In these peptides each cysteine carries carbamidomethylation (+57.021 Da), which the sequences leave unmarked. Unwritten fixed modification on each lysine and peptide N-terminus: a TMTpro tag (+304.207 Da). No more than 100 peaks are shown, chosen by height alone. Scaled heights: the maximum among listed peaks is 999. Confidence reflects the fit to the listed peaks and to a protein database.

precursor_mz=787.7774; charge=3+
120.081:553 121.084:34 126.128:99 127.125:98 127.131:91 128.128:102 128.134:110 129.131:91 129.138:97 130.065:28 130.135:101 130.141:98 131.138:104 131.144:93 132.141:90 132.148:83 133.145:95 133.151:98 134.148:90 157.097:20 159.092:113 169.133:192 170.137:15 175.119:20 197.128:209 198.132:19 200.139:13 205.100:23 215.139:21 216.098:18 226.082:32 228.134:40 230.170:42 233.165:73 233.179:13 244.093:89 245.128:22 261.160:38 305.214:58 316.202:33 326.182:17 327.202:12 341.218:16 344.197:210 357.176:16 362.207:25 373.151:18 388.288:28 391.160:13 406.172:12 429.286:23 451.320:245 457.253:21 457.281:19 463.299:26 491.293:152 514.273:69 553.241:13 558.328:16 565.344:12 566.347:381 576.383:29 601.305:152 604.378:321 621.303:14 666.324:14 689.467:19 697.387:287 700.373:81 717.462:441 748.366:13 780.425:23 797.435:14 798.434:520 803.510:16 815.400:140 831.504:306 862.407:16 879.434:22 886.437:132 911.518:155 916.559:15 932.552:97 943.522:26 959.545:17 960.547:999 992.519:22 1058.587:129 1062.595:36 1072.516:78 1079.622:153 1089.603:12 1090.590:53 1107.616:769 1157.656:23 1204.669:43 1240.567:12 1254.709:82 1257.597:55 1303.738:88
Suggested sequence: WLLNEFPVFITMDK (0.99)
Elemental formula: C101[13C]14H175N19[15N]4O27S | Theoretical neutral mass: 2360.3100 Da | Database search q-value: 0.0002 | Taxon: Rattus norvegicus | Observed mass: 2360.310 Da | Stretches of unproven order: none
Marked peaks: 120.081 [F immonium], 121.084 [F immonium isotope], 126.128 [tag reporter], 127.125 [tag reporter], 127.131 [tag reporter], 128.128 [tag reporter], 128.134 [tag reporter], 129.131 [tag reporter], 129.138 [tag reporter], 130.135 [tag reporter], 130.141 [tag reporter], 131.138 [tag reporter], 131.144 [tag reporter], 132.141 [tag reporter], 132.148 [tag reporter], 133.145 [tag reporter], 133.151 [tag reporter], 134.148 [tag reporter], 159.092 [W immonium], 169.133 [internal PV-CO], 170.137 [internal PV-CO isotope], 197.128 [internal PV], 198.132 [internal PV isotope], 200.139 [internal LN-CO], 215.139 [internal IT], 216.098 [internal NE-CO], 226.082 [internal NE-H2O], 228.134 [internal LN], 233.165 [internal FI-CO], 244.093 [internal NE], 245.128 [internal FP], 261.160 [internal FI], 305.214 [intact tag], 341.218 [internal LLN], 344.197 [internal FPV], 357.176 [internal LNE], 362.207 [internal FIT], 373.151 [internal NEF-H2O], 391.160 [internal NEF], 451.320 [y1], 457.281 [internal PVFI], 463.299 [a1], 491.293 [b1], 558.328 [internal PVFIT], 566.347 [y2], 576.383 [a2], 604.378 [b2], 689.467 [a3], 697.387 [y3], 717.462 [b3], 780.425 [y4-H2O], 798.434 [y4], 803.510 [a4], 831.504 [b4], 911.518 [y5], 932.552 [a5], 943.522 [b5-NH3], 960.547 [b5], 1058.587 [y6], 1079.622 [a6], 1089.603 [b6-H2O], 1090.590 [b6-NH3], 1107.616 [b6], 1157.656 [y7], 1204.669 [b7], 1254.709 [y8], 1303.738 [b8]

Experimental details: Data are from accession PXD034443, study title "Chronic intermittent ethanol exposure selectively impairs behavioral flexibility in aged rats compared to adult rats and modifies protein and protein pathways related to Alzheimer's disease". organism=Rattus norvegicus. Conditions of this sample: material: hippocampus; time: young adult (8 weeks old at start); tmt mix: ethanol gavage and water gavage rats; fraction: 22. Digestion of the proteins employed trypsin. Instrument = Q Exactive HF.